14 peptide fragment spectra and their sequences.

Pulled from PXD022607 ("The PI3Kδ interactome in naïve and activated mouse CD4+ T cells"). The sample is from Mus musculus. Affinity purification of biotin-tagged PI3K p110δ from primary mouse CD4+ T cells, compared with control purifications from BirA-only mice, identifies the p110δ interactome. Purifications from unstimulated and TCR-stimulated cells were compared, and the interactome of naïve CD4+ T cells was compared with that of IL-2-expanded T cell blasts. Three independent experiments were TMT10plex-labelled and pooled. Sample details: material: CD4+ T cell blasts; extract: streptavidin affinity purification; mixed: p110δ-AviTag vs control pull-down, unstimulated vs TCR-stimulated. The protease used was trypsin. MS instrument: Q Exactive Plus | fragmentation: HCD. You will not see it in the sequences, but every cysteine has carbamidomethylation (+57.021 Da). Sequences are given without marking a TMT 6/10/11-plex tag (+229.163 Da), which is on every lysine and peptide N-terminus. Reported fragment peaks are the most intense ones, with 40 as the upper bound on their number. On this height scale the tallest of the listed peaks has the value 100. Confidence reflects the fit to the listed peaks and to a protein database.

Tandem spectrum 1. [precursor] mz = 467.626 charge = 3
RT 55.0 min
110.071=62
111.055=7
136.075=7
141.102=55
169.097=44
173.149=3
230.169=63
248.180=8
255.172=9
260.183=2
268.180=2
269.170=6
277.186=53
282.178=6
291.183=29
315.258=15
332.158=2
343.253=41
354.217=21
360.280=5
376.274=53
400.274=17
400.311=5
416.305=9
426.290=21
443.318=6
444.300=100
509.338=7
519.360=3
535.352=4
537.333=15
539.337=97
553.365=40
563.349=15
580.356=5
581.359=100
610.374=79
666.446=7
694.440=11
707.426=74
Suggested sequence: LTHIPAYK
Reliability: 99%
Runners-up: none found
Modifications: only the fixed ones
Calculated monoisotopic mass: 1399.8593 Da
Order taken from the database: none
What each peak is: 376.27 y1 | 539.34 y2 | 610.37 y3 | 707.43 y4 | 354.22 y4^2+ | 343.25 b1 | 444.30 b2 | 581.36 b3 | 291.18 b3^2+ | 694.44 b4 | 426.29 b2-18 | 563.35 b3-18 | 282.18 b3-18^2+ | 315.26 a1 | 416.31 a2 | 553.37 a3 | 666.45 a4 | 141.10 internal PA-28 | 169.10 internal PA | 332.16 internal PAY | 110.07 imm H | 136.08 imm Y | 230.17 tag ion

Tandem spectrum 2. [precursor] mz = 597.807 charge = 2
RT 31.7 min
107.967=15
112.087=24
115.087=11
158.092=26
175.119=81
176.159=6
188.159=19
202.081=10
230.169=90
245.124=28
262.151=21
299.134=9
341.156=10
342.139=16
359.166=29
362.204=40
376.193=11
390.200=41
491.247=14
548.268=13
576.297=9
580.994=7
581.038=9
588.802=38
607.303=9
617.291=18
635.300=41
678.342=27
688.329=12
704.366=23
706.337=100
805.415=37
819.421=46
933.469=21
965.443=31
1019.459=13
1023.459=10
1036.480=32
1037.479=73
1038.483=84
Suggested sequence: CTGSAINSR
Reliability: 99%
Runners-up: none found
Modifications: only the fixed ones
Calculated monoisotopic mass: 1193.6026 Da
Order taken from the database: none
What each peak is: 175.12 y1 | 262.15 y2 | 376.19 y3 | 704.37 y7 | 805.42 y8 | 390.20 b1 | 491.25 b2 | 548.27 b3 | 635.30 b4 | 706.34 b5 | 819.42 b6 | 933.47 b7 | 158.09 y1-17 | 245.12 y2-17 | 359.17 y3-17 | 617.29 b4-18 | 688.33 b5-18 | 362.20 a1 | 607.30 a4 | 678.34 a5 | 588.80 precursor-18^2+ | 202.08 internal NS | 112.09 imm R-17 | 230.17 tag ion

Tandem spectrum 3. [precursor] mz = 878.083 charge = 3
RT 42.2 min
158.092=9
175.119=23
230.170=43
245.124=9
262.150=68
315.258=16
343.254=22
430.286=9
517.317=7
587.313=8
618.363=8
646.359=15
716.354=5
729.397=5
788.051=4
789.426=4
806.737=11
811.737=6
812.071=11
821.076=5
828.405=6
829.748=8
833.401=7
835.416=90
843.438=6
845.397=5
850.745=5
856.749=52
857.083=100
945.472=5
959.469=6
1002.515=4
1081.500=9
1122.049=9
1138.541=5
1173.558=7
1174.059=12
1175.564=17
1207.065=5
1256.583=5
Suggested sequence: LSSEM[Oxidation]NTSTVNSAREELM[Oxidation]ESR
Reliability: 90%
Runners-up: none found
Modifications: oxidation on M5 and oxidation on M18
Calculated monoisotopic mass: 2631.2319 Da
Order taken from the database: M5-E19
What each peak is: 175.12 y1 | 262.15 y2 | 343.25 b1 | 430.29 b2 | 517.32 b3 | 646.36 b4 | 158.09 y1-17 | 245.12 y2-17 | 587.31 y5-64 | 716.35 y6-64 | 845.40 y7-64 | 729.40 b5-64 | 843.44 b6-64 | 315.26 a1 | 618.36 a4 | 856.75 precursor-64^3+ | 230.17 tag ion | 857.08 precursor-64^3+ isotope

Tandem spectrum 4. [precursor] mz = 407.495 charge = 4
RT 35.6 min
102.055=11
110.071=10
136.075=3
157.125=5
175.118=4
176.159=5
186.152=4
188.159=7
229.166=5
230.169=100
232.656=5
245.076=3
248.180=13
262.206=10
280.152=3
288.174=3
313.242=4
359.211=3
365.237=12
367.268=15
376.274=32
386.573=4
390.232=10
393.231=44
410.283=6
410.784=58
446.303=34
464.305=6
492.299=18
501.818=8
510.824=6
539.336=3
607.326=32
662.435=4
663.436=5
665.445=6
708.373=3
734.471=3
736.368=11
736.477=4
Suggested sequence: YVDEASKK
Reliability: 99%
Runners-up: none found
Modifications: only the fixed ones
Calculated monoisotopic mass: 1625.9597 Da
Order taken from the database: none
What each peak is: 376.27 y1 | 367.27 y2^2+ | 410.78 y3^2+ | 446.30 y4^2+ | 510.82 y5^2+ | 393.23 b1 | 492.30 b2 | 607.33 b3 | 736.37 b4 | 501.82 y5-18^2+ | 365.24 a1 | 464.31 a2 | 708.37 a4 | 245.08 internal DE | 102.06 imm E | 136.08 imm Y | 230.17 tag ion

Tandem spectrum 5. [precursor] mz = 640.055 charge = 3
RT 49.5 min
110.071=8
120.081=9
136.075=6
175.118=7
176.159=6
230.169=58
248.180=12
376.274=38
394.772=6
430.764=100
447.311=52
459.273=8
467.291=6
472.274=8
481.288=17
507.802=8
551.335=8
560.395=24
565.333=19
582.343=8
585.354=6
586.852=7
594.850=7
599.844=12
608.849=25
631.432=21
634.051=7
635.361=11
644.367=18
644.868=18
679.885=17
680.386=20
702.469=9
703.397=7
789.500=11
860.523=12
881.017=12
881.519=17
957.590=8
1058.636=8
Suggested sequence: TKGDTPASAALAK
Reliability: 98%
Runners-up: none found
Modifications: only the fixed ones
Calculated monoisotopic mass: 1917.1504 Da
Order taken from the database: T1-D4, P6-A7
What each peak is: 376.27 y1 | 447.31 y2 | 560.40 y3 | 631.43 y4 | 702.47 y5 | 789.50 y6 | 957.59 y8 | 860.52 b4 | 430.76 b4^2+ | 481.29 b5^2+ | 565.33 b7^2+ | 608.85 b8^2+ | 644.37 b9^2+ | 679.89 b10^2+ | 599.84 b8-18^2+ | 635.36 b9-18^2+ | 634.05 precursor-18^3+ | 230.17 tag ion | 644.87 b9^2+ isotope | 680.39 b10^2+ isotope

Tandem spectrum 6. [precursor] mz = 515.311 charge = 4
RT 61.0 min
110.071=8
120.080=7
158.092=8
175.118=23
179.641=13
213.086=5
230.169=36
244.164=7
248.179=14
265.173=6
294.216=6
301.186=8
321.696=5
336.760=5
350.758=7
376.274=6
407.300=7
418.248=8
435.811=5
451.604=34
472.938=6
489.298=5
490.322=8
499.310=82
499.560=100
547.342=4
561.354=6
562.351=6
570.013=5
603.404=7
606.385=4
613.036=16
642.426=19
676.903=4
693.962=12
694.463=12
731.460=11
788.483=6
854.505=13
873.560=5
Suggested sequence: RM[Oxidation]NSIKPDLIQLR
Reliability: 90%
Runners-up: none found
Modifications: oxidation on M2
Calculated monoisotopic mass: 2057.2185 Da
Order taken from the database: R1-I5, P7-D8, I10-L12
What each peak is: 175.12 y1 | 265.17 y4^2+ | 642.43 y5 | 854.51 y7 | 606.39 y8^2+ | 472.94 b8^3+ | 158.09 y1-17 | 499.31 precursor-64^4+ | 230.17 tag ion | 499.56 precursor-64^4+ isotope

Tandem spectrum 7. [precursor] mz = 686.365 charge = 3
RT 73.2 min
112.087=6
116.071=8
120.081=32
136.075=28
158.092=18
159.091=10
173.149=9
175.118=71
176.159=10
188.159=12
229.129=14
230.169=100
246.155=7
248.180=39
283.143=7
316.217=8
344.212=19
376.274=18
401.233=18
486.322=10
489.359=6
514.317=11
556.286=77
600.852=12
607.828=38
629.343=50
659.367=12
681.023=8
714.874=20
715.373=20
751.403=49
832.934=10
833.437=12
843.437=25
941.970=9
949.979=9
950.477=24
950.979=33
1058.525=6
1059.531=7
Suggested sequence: NGIDVDKWDYFAR
Reliability: 99%
Runners-up: none found
Modifications: only the fixed ones
Calculated monoisotopic mass: 2056.0784 Da
Order taken from the database: V5-D6, W8-D9
What each peak is: 175.12 y1 | 246.16 y2 | 556.29 y4 | 607.83 y7^2+ | 714.87 y9^2+ | 344.21 b1 | 401.23 b2 | 514.32 b3 | 629.34 b4 | 843.44 b6 | 600.85 b7^2+ | 751.40 b9^2+ | 832.93 b10^2+ | 158.09 y1-17 | 229.13 y2-17 | 316.22 a1 | 486.32 a3 | 659.37 internal DKW | 112.09 imm R-17 | 120.08 imm F | 136.08 imm Y | 159.09 imm W | 230.17 tag ion | 715.37 y9^2+ isotope | 833.44 b10^2+ isotope

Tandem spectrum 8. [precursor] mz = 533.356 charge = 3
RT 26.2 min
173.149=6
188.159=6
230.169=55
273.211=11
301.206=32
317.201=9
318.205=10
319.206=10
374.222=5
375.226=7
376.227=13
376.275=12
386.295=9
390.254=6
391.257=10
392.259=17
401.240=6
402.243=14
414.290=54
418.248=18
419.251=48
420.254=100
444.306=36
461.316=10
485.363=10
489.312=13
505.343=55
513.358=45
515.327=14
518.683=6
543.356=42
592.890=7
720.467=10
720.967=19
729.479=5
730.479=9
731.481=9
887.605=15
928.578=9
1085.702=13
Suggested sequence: ALVPTPGKK
Reliability: 99%
Runners-up: none found
Modifications: only the fixed ones
Calculated monoisotopic mass: 1597.0535 Da
Order taken from the database: P4-T5, P6-K8
What each peak is: 376.28 y1 | 887.61 y4 | 444.31 y4^2+ | 1085.70 y6 | 543.36 y6^2+ | 592.89 y7^2+ | 301.21 b1 | 414.29 b2 | 513.36 b3 | 273.21 a1 | 386.30 a2 | 485.36 a3 | 230.17 tag ion

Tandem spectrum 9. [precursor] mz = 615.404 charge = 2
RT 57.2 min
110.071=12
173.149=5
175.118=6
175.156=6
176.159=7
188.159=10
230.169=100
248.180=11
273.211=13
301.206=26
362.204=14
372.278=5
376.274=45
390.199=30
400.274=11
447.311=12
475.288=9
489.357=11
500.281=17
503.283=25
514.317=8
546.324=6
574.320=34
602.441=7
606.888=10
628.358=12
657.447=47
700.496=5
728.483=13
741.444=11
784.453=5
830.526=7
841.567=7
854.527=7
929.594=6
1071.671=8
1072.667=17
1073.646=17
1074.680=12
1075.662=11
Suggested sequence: AVNNLLK
Reliability: 90%
Runners-up: none found
Modifications: only the fixed ones
Calculated monoisotopic mass: 1228.7909 Da
Order taken from the database: none
What each peak is: 376.27 y1 | 489.36 y2 | 602.44 y3 | 830.53 y5 | 929.59 y6 | 301.21 b1 | 400.27 b2 | 514.32 b3 | 628.36 b4 | 741.44 b5 | 854.53 b6 | 273.21 a1 | 372.28 a2 | 606.89 precursor-17^2+ | 230.17 tag ion

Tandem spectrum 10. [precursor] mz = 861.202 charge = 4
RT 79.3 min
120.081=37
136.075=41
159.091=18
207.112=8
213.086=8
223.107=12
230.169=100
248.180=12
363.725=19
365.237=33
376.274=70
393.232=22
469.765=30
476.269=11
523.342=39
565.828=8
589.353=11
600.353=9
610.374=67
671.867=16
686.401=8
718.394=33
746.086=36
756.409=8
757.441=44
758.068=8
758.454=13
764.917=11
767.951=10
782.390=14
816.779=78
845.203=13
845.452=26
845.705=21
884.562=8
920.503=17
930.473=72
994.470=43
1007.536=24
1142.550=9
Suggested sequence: YM[Oxidation]LEPDPDKRPDIYQVSYFSFK
Reliability: 99%
Runners-up: none found
Modifications: oxidation on M2
Calculated monoisotopic mass: 3440.7935 Da
Order taken from the database: M2-E4, P5-D6, P7-D8, K9-V16
What each peak is: 376.27 y1 | 523.34 y2 | 610.37 y3 | 757.44 y4 | 920.50 y5 | 1007.54 y6 | 746.09 y14^3+ | 816.78 y16^3+ | 393.23 b1 | 782.39 b4 | 994.47 b6 | 476.27 b2-64 | 589.35 b3-64 | 718.39 b4-64 | 930.47 b6-64 | 1142.55 b8-64 | 365.24 a1 | 845.20 precursor-64^4+ | 213.09 internal PD | 120.08 imm F | 136.08 imm Y | 230.17 tag ion | 845.45 precursor-64^4+ isotope | 845.71 precursor-64^4+ 2nd isotope

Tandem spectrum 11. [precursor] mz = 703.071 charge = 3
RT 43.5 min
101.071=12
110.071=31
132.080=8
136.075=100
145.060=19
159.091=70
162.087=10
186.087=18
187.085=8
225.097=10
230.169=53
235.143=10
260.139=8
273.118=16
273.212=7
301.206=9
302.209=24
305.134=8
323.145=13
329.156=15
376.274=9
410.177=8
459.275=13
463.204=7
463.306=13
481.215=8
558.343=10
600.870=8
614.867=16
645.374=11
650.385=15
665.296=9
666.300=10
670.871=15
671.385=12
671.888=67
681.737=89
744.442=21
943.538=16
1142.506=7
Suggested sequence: ASAVSPEKAPM[Oxidation]TSK
Reliability: 90%
Runners-up: none found
Modifications: oxidation on M11
Calculated monoisotopic mass: 2106.1963 Da
Order taken from the database: S2-A3, P6-K8, P10-T12
What each peak is: 376.27 y1 | 463.31 y2 | 301.21 b1 | 459.28 b3 | 558.34 b4 | 645.37 b5 | 614.87 b8^2+ | 650.39 b9^2+ | 744.44 y5-64 | 273.21 a1 | 681.74 precursor-64^3+ | 230.17 tag ion

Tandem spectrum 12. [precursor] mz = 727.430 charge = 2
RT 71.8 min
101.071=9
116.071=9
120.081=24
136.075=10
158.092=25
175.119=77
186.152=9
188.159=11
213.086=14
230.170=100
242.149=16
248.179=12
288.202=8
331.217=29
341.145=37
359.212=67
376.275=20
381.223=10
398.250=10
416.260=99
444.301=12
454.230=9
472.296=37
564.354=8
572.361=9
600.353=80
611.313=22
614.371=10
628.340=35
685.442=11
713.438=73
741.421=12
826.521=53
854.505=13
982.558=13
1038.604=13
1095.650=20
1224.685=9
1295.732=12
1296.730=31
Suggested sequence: ELQLIPDQLR
Reliability: 99%
Runners-up: none found
Modifications: only the fixed ones
Calculated monoisotopic mass: 1452.8503 Da
Order taken from the database: P6-D7
What each peak is: 175.12 y1 | 288.20 y2 | 416.26 y3 | 628.34 y5 | 741.42 y6 | 854.51 y7 | 982.56 y8 | 1095.65 y9 | 359.21 b1 | 472.30 b2 | 600.35 b3 | 713.44 b4 | 826.52 b5 | 1038.60 b7 | 158.09 y1-17 | 398.25 y3-18 | 611.31 y5-17 | 331.22 a1 | 444.30 a2 | 572.36 a3 | 685.44 a4 | 213.09 internal PD | 242.15 internal LQ | 341.15 internal PDQ | 454.23 internal IPDQ | 101.07 imm Q | 230.17 tag ion

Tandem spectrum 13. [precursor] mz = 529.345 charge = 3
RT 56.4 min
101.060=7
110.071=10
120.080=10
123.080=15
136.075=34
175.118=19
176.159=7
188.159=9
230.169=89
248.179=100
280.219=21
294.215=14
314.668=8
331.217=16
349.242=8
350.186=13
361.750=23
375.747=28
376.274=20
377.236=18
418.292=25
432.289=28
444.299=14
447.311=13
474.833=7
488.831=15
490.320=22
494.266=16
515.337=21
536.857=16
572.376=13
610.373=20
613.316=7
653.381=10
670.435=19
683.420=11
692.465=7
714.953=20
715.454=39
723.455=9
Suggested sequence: KYIIYAK
Reliability: 99%
Runners-up: none found
Modifications: only the fixed ones
Calculated monoisotopic mass: 1585.0212 Da
Order taken from the database: none
What each peak is: 376.27 y1 | 447.31 y2 | 610.37 y3 | 723.46 y4 | 294.22 b1^2+ | 375.75 b2^2+ | 432.29 b3^2+ | 488.83 b4^2+ | 136.08 imm Y | 230.17 tag ion

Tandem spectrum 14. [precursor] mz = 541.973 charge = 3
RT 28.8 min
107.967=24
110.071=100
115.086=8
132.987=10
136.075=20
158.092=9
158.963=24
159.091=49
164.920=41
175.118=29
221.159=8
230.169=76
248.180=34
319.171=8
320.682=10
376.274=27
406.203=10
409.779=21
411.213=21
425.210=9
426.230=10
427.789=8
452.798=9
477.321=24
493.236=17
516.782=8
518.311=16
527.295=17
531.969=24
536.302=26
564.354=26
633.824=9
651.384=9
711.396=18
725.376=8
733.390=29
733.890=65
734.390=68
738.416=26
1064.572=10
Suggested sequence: SSRPASASSSTK
Reliability: 99%
Runners-up: none found
Modifications: only the fixed ones
Calculated monoisotopic mass: 1622.8993 Da
Order taken from the database: S1-R3, P4-A7
What each peak is: 376.27 y1 | 477.32 y2 | 564.35 y3 | 651.38 y4 | 738.42 y5 | 1064.57 y9 | 320.68 b4-17^2+ | 711.40 b5-17 | 230.17 tag ion